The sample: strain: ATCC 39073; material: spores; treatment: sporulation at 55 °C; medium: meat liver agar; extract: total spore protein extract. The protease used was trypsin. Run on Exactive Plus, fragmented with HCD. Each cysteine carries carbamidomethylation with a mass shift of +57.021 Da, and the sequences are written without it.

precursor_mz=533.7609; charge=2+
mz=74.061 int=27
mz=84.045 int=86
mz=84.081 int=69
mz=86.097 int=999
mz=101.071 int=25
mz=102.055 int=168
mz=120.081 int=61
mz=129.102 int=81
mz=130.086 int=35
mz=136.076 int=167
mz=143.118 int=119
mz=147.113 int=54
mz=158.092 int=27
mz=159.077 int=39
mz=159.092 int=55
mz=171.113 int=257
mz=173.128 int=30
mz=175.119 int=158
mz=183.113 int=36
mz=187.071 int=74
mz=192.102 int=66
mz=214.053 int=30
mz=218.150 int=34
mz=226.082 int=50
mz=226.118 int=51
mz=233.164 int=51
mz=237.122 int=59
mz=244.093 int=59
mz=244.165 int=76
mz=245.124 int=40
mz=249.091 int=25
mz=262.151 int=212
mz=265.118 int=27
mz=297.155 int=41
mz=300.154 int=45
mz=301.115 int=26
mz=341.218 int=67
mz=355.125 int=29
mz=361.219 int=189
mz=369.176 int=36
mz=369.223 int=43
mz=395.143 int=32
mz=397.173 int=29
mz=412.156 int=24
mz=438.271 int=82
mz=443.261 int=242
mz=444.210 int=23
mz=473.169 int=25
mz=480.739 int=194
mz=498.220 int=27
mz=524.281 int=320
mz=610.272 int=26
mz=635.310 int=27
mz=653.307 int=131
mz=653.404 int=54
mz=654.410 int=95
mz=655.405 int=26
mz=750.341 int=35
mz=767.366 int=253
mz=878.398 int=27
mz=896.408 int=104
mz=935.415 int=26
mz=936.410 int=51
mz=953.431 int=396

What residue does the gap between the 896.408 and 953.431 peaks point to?
It works out to 57.023, which fits glycine (G) (residue mass 57.021).

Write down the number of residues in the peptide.
9 residues long.

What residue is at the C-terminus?
Arginine (R).

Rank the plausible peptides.
LGENEYVSR, 99%

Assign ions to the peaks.
y1 (175.12), y2 (262.15), y3 (361.22), y4 (524.28), y6 (767.37), y7 (896.41), y8 (953.43), b2 (171.11), b3 (300.15), y1-NH3 (158.09), y2-NH3 (245.12), y5-H2O (635.31), y6-NH3 (750.34), y7-H2O (878.40), y8-H2O (935.42), y8-NH3 (936.41), b4-NH3 (397.17), a2 (143.12), internal GE-CO (159.08), internal GE (187.07), internal EN-H2O (226.08), internal EN (244.09), internal GEN (301.12), imm. E-H2O (84.05), imm. L/I (86.10), imm. E (102.06), imm. Y (136.08)

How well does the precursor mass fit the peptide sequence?
Error -1.7 ppm vs. calculated m/z 533.7618.

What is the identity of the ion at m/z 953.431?
m/z 953.431 is y8: the last 8 residues (GENEYVSR), charge 1+.

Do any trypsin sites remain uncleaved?
Zero.